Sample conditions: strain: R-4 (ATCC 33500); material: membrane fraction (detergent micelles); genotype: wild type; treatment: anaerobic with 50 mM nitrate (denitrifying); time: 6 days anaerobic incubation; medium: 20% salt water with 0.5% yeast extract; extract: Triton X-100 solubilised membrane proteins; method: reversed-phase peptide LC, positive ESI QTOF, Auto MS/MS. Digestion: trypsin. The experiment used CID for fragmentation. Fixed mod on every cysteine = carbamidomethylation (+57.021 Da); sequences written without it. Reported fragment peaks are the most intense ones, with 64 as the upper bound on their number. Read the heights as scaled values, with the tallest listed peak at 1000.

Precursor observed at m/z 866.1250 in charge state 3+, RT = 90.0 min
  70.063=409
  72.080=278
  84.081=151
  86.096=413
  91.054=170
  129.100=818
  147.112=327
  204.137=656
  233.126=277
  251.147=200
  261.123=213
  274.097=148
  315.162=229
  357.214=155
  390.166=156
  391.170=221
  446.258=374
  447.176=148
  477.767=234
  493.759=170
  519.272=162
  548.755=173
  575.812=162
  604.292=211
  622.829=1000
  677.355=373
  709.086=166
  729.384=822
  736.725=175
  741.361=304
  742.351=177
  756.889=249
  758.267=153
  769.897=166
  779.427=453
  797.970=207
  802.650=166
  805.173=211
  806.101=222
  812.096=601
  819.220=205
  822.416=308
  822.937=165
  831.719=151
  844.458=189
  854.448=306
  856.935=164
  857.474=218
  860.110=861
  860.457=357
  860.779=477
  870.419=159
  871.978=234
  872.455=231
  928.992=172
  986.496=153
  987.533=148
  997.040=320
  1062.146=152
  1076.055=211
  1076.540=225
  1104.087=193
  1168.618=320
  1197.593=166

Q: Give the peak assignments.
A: 70.063 imm. P | 72.080 imm. V | 84.081 imm. K-NH3 | 86.096 imm. L/I | 147.112 y1 | 204.137 y2 | 233.126 a2 | 261.123 b2 | 315.162 y3-H2O | 357.214 int(VEK) | 390.166 b3 | 446.258 y4 | 493.759 y9 2+ | 604.292 b5 | 677.355 b12 2+ | 729.384 y7 | 741.361 b6 | 822.416 y16 2+ | 854.448 b7 | 857.474 y8 | 860.110 prec-H2O 3+ | 860.457 prec-NH3 3+ | 871.978 y17 2+ | 986.496 y9 | 997.040 y19 2+ | 1076.055 b20 2+ | 1104.087 y21 2+ | 1168.618 y22 2+

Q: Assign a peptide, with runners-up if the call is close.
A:
- YPETIHIVTLADTGVEKPADLEGK	99%

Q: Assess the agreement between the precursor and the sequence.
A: With a calculated m/z of 866.1217, the error comes to +3.8 ppm.